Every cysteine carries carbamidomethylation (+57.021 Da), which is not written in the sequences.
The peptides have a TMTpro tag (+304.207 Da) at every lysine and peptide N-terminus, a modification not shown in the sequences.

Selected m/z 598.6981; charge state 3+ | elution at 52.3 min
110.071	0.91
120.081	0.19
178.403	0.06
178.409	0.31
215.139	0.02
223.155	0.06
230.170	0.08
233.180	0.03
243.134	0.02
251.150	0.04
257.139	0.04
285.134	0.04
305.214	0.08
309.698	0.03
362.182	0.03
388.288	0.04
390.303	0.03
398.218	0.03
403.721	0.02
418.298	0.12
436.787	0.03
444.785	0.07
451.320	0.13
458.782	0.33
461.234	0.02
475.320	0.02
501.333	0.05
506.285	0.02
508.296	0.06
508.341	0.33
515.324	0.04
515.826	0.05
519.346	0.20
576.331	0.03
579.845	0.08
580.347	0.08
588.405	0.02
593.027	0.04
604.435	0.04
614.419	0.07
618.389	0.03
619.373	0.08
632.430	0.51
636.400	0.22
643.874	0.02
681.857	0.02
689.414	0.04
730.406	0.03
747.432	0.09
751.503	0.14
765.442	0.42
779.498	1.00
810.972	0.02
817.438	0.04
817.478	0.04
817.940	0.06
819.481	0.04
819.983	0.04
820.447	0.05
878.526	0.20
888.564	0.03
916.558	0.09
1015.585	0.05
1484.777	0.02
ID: LTLFHIEQGK 99%
Chemical formula: C71[13C]14H138N16[15N]4O21 | Precursor mass error: +1.6 ppm | Intensity explained: 83% | Cleavages seen: 9 of 9 | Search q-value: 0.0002 | From protein: Isoaspartyl peptidase/L-asparaginase (ASRGL1, Q7L266) | Location: 233-242 | Taxon: Homo sapiens | Precursor neutral mass: 1793.072 Da | Stretches of unproven order: none
Assignments: 110.071 (imm H) | 120.081 (imm F) | 215.139 (internal-TL) | 223.155 (internal-HI-CO) | 243.134 (internal-IE) | 251.150 (internal-HI) | 257.139 (internal-FH-CO) | 285.134 (internal-FH) | 305.214 (tag ion) | 390.303 (a1) | 398.218 (internal-LFH) | 418.298 (b1) | 451.320 (y1) | 458.782 (b5 2+) | 501.333 (b2-H2O) | 508.296 (y6 2+) | 508.341 (y2) | 515.324 (b6 2+) | 515.826 (b6 2+ isotope) | 519.346 (b2) | 579.845 (b7 2+) | 580.347 (b7 2+ isotope) | 593.027 (parent-NH3 3+) | 604.435 (a3) | 614.419 (b3-H2O) | 618.389 (y3-H2O) | 619.373 (y3-NH3) | 632.430 (b3) | 636.400 (y3) | 643.874 (b8 2+) | 747.432 (y4-H2O) | 751.503 (a4) | 765.442 (y4) | 779.498 (b4) | 878.526 (y5) | 888.564 (a5) | 916.558 (b5) | 1015.585 (y6)

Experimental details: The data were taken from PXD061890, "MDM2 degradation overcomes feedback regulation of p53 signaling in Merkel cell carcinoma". Taxon: Homo sapiens. Protease for the digest: trypsin. The mass spectrometer used was Orbitrap Fusion Lumos, with HCD as the fragmentation method.